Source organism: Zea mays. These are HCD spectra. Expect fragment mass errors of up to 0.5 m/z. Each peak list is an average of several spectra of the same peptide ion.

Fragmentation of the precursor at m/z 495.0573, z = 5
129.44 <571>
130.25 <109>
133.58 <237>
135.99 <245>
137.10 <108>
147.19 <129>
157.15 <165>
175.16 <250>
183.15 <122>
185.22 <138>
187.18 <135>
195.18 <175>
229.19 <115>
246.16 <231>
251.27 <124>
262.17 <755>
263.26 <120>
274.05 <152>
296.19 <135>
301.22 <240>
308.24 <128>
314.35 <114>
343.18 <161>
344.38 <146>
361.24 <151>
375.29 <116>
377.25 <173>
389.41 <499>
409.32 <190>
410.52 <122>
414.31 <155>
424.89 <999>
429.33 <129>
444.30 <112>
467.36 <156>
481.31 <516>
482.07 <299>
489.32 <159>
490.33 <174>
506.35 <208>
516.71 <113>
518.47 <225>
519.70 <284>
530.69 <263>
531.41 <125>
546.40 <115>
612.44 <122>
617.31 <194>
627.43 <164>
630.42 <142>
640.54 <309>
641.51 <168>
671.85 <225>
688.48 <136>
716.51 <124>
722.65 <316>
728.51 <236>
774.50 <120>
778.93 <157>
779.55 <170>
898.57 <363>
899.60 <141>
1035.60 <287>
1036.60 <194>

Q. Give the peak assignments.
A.
175.16	y1
262.17	y2
377.25	y3
490.33	y4
627.43	y5
314.35	y5^2
728.51	y6
898.57	y8
1035.60	y9
518.47	y9^2
671.85	y12^2
722.65	y13^2
361.24	b3
489.32	b5
617.31	b6
688.48	b7
157.15	y1-H2O
343.18	b3-H2O
246.16	a2
899.60	y8 iso1
1036.60	y9 iso1

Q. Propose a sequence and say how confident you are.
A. {"C[Carbamidomethyl]LSAGQAAGVLTGHLHGITHIDSR": "firm"}

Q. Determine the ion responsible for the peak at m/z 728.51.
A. The peak at m/z 728.51 belongs to y6, i.e. the last 6 residues (THIDSR), charge 1+.

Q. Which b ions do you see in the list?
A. b3, b5, b6 and b7.

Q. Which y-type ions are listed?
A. y1, y2, y3, y4, y5, y6, y8, y9, y12 and y13.